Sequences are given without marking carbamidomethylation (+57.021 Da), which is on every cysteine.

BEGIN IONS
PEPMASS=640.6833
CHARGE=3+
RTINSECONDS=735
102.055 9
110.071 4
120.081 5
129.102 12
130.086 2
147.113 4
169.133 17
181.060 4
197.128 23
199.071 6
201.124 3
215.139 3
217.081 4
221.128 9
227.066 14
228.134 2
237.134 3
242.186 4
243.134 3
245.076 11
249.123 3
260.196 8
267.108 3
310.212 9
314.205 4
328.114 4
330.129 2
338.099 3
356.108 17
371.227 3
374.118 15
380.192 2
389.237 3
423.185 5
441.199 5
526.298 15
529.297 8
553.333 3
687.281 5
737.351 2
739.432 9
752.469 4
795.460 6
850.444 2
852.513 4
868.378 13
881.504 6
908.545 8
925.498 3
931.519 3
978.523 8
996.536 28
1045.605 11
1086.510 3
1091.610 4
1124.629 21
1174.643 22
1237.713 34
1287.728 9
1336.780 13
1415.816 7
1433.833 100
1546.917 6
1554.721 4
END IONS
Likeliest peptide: EDEIPVLKDELIHELK
Reliability: near certain, 99%
Mods: none
Elemental formula: C86H142N20O29
Theoretical neutral mass: 1919.0252 Da
Share of listed intensity explained: 71%
Bonds covered: 13 of 15
Residues the ladder does not order: E1-D2
Interpreted peaks: 102.055 (a1) | 110.071 (H immonium) | 129.102 (y1-18) | 130.086 (y1-17) | 147.113 (y1) | 169.133 (PV-28 internal) | 197.128 (PV internal) | 215.139 (EI-28 internal) | 217.081 (a2) | 227.066 (b2-18) | 242.186 (y2-18) | 243.134 (EI internal) | 245.076 (b2) | 260.196 (y2) | 267.108 (HE internal) | 310.212 (IPV internal) | 356.108 (b3-18) | 371.227 (y3-18) | 374.118 (b3) | 380.192 (IHE internal) | 389.237 (y3) | 526.298 (y4) | 553.333 (PVLKD internal) | 752.469 (y6) | 881.504 (y7) | 978.523 (y8-18) | 996.536 (y8) | 1124.629 (y9) | 1237.713 (y10) | 1336.780 (y11) | 1415.816 (y12-18) | 1433.833 (y12) | 1546.917 (y13)

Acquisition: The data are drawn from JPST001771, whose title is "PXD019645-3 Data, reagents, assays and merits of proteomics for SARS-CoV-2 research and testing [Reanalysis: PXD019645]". The digesting enzyme was trypsin. The experiment used Orbitrap Fusion Lumos as its mass spectrometer.